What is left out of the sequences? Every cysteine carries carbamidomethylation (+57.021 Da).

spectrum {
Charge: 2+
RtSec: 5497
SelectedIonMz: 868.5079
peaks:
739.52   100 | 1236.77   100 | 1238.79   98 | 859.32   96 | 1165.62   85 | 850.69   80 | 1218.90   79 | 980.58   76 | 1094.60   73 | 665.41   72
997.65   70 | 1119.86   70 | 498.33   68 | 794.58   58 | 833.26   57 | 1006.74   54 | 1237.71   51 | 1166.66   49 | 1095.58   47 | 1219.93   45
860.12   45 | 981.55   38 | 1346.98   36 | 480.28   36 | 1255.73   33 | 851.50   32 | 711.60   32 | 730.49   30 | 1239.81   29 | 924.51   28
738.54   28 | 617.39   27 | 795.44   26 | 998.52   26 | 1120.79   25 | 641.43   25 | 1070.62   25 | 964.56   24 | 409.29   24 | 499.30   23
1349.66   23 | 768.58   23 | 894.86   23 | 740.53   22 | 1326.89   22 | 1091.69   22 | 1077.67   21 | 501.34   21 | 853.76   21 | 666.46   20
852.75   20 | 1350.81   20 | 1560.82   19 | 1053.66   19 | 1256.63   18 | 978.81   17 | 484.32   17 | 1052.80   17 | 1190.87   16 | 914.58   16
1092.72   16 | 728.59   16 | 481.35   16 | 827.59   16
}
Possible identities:
  RLLDLGAPGIIVQNEK [fairly high]
Calculated mass: 1734.9992 Da
Order taken from the database: R1-D4, L5-A7, P8-I10, N14-K16
Peak labels: y5 617.39, y6 730.49, y9 997.65, y12 1238.79, b4 498.33, b7 739.52, b10 1006.74, b11 1119.86, b12 1218.90, b13 1346.98, y4-NH3 501.34, a12 1190.87, precursor-H2O²⁺ 859.32, b4+i 499.30, b7+i 740.53, y9+i 998.52, b11+i 1120.79, b12+i 1219.93, y12+i 1239.81

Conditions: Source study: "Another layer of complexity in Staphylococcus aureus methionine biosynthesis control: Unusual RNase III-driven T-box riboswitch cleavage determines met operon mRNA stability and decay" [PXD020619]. Source organism: Staphylococcus aureus subsp. aureus str. Newman. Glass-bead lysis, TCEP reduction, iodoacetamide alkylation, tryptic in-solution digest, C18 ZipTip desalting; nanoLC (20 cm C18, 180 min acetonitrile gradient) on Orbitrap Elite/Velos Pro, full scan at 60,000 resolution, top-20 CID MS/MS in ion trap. Sample details: strain: Newman; material: cells; medium: chemically defined medium without methionine; treatment: methionine addition after methionine deprivation; dose: 10 mM methionine; time: 240 min after methionine addition; method: Orbitrap Elite, label-free. Cleaved with trypsin. The data were collected using CID fragmentation. MS2 resolution: low (0.5 m/z tolerance).